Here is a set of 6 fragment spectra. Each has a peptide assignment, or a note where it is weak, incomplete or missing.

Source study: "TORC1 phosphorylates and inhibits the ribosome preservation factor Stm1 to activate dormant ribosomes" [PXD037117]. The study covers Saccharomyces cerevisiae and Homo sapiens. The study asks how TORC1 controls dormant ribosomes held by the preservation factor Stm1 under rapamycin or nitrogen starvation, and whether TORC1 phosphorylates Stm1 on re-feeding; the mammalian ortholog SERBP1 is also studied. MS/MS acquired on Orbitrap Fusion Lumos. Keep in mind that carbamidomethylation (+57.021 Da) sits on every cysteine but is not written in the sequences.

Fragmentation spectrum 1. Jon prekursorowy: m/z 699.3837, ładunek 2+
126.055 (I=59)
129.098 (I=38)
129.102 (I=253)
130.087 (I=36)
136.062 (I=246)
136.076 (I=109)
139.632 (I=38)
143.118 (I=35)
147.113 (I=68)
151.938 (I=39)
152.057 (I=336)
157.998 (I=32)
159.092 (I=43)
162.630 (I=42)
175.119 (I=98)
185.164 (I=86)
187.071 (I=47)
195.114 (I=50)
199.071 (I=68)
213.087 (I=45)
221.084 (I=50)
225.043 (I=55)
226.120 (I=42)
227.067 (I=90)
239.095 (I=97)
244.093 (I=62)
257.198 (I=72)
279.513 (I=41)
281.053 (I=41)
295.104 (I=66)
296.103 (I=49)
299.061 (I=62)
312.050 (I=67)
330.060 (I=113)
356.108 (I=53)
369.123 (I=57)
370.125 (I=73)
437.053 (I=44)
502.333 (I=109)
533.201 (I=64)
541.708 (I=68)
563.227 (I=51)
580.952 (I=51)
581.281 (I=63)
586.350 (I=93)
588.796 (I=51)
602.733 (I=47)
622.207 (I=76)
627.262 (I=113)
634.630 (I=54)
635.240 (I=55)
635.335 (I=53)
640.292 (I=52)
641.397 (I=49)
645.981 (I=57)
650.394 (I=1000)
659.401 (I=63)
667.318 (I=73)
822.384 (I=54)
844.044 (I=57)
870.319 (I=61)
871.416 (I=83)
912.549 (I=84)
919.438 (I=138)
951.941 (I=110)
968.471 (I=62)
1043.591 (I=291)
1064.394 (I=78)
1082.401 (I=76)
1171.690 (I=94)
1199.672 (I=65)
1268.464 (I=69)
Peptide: KKMS(ph)LIDLLTR
Confidence: 0.98
Mods: phosphorylation on S4
Formula: C58H109N16O19PS
Explained intensity: 29%
Assigned peaks:
175.12  y(1)+ +R
502.33  y(4)+ +LLT
635.34  y(10)++
257.20  b(2)+ +KK
912.55  y(8)-H3PO4+
1043.59  y(9)-H3PO4+
1171.69  y(10)-H3PO4+
586.35  y(10)-H3PO4++
650.39  prec-H3PO4++

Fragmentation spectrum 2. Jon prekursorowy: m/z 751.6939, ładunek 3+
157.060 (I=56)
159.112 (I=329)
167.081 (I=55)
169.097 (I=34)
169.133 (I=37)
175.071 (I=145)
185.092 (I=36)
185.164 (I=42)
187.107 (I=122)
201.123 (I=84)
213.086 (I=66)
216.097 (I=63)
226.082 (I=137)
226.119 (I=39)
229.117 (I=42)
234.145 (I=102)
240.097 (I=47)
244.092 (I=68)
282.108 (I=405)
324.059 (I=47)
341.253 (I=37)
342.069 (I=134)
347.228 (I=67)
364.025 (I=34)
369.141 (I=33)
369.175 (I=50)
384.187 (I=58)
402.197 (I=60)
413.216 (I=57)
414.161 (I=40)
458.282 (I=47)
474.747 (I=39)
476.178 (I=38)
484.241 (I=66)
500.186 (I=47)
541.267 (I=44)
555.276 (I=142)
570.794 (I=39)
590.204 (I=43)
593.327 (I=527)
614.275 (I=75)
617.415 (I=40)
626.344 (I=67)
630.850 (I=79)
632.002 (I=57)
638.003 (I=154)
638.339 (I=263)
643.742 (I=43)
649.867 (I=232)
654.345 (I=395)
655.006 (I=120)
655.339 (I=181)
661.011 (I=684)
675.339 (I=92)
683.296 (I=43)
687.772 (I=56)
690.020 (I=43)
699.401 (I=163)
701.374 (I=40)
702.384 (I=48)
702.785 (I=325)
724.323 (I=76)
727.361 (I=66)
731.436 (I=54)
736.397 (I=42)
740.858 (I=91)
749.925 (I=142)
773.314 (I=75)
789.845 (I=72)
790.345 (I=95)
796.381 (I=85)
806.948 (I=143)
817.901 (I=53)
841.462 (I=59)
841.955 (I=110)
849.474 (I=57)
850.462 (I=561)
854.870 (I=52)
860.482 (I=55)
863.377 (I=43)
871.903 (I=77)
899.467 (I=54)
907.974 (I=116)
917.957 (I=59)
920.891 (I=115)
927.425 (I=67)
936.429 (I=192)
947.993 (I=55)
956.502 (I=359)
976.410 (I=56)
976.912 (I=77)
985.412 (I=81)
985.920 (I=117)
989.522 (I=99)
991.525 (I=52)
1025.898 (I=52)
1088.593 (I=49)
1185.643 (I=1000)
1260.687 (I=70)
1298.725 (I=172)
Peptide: SSS(ph)PDSNTVIPVEELRDISK
Confidence: 0.80
Next best: S(ph)SSPDSNTVIPVEELRDISK, 0.15
These differ only in where the modification sits.
Assigned peaks under the best match:
234.15  y(2)+ +SK
347.23  y(3)+ +I
731.44  y(6)+ +LRD
860.48  y(7)+ +E
989.52  y(8)+ +E
1088.59  y(9)+ +V
1185.64  y(10)+ +P
593.33  y(10)++
1298.73  y(11)+ +I
649.87  y(11)++
699.40  y(12)++ +V
749.93  y(13)++ +T
806.95  y(14)++ +N
850.46  y(15)++ +S
907.97  y(16)++ +D
956.50  y(17)++ +P
638.00  y(17)+++
175.07  b(2)+ +SS
342.07  b(3)+ +S(ph)
841.46  y(15)-H2O++
841.96  y(15)-NH3++
899.47  y(16)-NH3++
947.99  y(17)-NH3++
157.06  b(2)-H2O+
244.09  b(3)-H3PO4+
324.06  b(3)-H2O+
402.20  internal-SNTV
414.16  internal-PDSN
614.28  internal-PDSNTV
638.34  y(17)+++ isotope

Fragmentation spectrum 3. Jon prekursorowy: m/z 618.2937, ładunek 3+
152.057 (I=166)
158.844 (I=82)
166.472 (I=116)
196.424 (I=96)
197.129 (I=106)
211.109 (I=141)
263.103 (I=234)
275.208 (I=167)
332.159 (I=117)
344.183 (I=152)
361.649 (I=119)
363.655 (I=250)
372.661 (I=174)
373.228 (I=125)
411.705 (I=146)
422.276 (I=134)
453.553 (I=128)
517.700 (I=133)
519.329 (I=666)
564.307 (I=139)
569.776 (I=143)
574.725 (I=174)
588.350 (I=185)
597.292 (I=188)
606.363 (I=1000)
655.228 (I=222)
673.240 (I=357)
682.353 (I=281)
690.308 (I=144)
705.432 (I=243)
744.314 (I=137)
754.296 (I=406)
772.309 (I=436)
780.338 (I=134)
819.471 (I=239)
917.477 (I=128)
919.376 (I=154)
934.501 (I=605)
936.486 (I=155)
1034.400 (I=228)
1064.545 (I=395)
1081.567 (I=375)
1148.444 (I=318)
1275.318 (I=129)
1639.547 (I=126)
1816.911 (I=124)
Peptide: TRT(ph)M(ox)SVFDNVSPFKK
Confidence: 0.60
Next best: T(ph)RTM(ox)SVFDNVSPFKK, 0.35
These differ only in where the modification sits.
Assigned peaks under the best match:
275.21  y(2)+ +KK
422.28  y(3)+ +F
519.33  y(4)+ +P
606.36  y(5)+ +S
705.43  y(6)+ +V
819.47  y(7)+ +N
934.50  y(8)+ +D
1081.57  y(9)+ +F
673.24  b(5)+
772.31  b(6)+ +V
919.38  b(7)+ +F
1034.40  b(8)+ +D
517.70  b(8)++
1148.44  b(9)+ +N
574.73  b(9)++
588.35  y(5)-H2O+
917.48  y(8)-NH3+
1064.55  y(9)-NH3+
655.23  b(5)-H2O+
754.30  b(6)-H2O+
744.31  a(6)+
263.10  internal-FD
332.16  internal-SPF
373.23  internal-PFK

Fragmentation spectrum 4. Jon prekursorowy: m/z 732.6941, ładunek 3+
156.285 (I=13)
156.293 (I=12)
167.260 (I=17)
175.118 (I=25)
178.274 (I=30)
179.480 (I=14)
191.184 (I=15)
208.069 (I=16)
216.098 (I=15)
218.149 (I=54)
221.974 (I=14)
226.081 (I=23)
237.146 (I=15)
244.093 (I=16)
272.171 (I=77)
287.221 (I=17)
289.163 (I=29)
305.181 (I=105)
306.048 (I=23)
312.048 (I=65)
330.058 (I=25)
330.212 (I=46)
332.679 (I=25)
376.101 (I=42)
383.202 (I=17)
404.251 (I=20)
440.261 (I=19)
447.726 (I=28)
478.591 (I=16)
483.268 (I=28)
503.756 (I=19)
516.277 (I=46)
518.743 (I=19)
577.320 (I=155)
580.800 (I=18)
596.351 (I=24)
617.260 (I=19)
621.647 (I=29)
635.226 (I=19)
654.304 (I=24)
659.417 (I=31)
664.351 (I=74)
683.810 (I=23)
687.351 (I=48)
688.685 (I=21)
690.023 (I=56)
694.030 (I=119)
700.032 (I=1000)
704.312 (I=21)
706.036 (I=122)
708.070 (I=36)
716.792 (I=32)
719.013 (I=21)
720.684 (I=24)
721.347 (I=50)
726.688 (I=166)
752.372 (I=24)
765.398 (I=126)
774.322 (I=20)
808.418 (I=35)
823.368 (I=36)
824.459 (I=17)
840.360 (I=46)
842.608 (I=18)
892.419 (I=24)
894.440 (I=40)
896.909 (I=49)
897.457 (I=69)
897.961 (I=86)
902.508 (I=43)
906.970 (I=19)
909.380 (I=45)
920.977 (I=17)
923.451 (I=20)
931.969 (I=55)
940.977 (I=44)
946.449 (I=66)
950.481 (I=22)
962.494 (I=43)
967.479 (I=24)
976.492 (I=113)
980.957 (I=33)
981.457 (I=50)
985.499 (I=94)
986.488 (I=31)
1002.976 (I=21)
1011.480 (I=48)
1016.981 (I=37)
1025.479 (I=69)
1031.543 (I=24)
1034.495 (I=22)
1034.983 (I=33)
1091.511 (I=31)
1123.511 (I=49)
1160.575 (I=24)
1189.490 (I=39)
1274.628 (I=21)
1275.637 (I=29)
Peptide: (ac)-SKRS(ph)IEVNEEQDRVVSAK
Confidence: 0.80
Next best: (ac)-S(ph)KRSIEVNEEQDRVVSAK, 0.20
These differ only in where the modification sits.
Assigned peaks under the best match:
218.15  y(2)+ +AK
305.18  y(3)+ +S
404.25  y(4)+ +V
659.42  y(6)+ +RV
330.21  y(6)++
902.51  y(8)+ +QD
1031.54  y(9)+ +E
516.28  y(9)++
1160.58  y(10)+ +E
580.80  y(10)++
1274.63  y(11)+ +N
687.35  y(12)++ +V
808.42  y(14)++ +IE
823.37  b(6)+
518.74  b(8)++ +VN
896.91  b(14)++
946.45  b(15)++ +V
1025.48  b(17)++ +SA
920.98  y(16)-H3PO4++
483.27  b(4)-H3PO4+
596.35  b(5)-H3PO4+
824.46  b(7)-H3PO4+
897.46  b(15)-H3PO4++
940.98  b(16)-H3PO4++
980.96  b(16)-H2O++
981.46  b(16)-NH3++
976.49  b(17)-H3PO4++
700.03  prec-H3PO4+++
726.69  prec-H2O+++
216.10  internal-NE-CO
226.08  internal-NE-H2O
244.09  internal-NE
897.96  b(15)-H3PO4++ isotope
1275.64  y(11)+ isotope

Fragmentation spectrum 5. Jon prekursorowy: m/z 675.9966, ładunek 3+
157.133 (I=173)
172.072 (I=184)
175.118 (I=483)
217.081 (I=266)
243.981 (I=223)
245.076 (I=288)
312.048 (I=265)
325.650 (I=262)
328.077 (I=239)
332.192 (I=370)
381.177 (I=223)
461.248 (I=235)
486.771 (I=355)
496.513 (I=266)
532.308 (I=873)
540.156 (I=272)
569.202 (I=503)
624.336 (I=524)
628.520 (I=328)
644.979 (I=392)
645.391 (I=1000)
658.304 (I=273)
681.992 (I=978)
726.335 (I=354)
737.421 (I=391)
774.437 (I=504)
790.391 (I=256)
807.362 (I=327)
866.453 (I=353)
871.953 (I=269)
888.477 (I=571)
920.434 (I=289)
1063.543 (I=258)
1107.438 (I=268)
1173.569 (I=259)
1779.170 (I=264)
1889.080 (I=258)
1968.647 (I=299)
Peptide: none found

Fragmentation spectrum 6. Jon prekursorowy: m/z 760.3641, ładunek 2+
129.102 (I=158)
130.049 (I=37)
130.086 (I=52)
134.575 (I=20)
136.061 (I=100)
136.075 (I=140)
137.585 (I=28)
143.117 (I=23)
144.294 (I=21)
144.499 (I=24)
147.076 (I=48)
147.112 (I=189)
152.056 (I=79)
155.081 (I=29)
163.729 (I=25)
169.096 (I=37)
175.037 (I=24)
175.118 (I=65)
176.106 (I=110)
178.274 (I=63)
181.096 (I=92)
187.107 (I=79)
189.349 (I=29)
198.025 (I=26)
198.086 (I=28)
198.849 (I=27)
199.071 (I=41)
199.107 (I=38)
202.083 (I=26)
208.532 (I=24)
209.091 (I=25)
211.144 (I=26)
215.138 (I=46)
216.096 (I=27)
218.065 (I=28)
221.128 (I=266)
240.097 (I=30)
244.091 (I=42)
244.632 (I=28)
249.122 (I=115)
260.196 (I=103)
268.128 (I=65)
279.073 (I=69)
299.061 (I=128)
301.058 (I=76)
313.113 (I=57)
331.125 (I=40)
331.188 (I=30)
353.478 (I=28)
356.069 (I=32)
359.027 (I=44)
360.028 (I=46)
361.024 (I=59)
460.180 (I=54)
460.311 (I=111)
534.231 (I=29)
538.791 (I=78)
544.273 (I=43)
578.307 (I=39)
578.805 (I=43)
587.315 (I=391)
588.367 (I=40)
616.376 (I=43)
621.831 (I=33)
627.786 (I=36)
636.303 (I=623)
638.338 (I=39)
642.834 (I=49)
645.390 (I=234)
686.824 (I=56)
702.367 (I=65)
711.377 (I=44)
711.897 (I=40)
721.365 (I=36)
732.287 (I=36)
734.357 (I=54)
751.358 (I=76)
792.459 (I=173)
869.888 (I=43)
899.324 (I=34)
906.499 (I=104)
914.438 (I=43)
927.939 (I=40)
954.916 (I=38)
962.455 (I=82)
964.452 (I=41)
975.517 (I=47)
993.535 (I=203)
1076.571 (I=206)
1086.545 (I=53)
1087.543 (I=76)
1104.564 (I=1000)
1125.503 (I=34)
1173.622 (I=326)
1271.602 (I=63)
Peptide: FTPT(ph)SNFGQSIIK
Confidence: 0.80
Next best: FTPTS(ph)NFGQSIIK, 0.20
These differ only in where the modification sits.
Assigned peaks under the best match:
147.11  y(1)+ +K
260.20  y(2)+ +I
460.31  y(4)+ +SI
588.37  y(5)+ +Q
645.39  y(6)+ +G
792.46  y(7)+ +F
906.50  y(8)+ +N
993.54  y(9)+ +S
1271.60  y(11)+ +PT(ph)
636.30  y(11)++
686.82  y(12)++ +T
249.12  b(2)+ +FT
129.10  y(1)-H2O+
130.09  y(1)-NH3+
975.52  y(9)-H2O+
1076.57  y(10)-H3PO4+
538.79  y(10)-H3PO4++
1173.62  y(11)-H3PO4+
587.32  y(11)-H3PO4++
627.79  y(11)-NH3++
221.13  a(2)+
711.38  prec-H3PO4++
751.36  prec-H2O++
181.10  internal-TP-H2O
198.09  internal-QS-H2O
199.11  internal-TP
202.08  internal-SN
216.10  internal-QS
279.07  internal-PT(ph)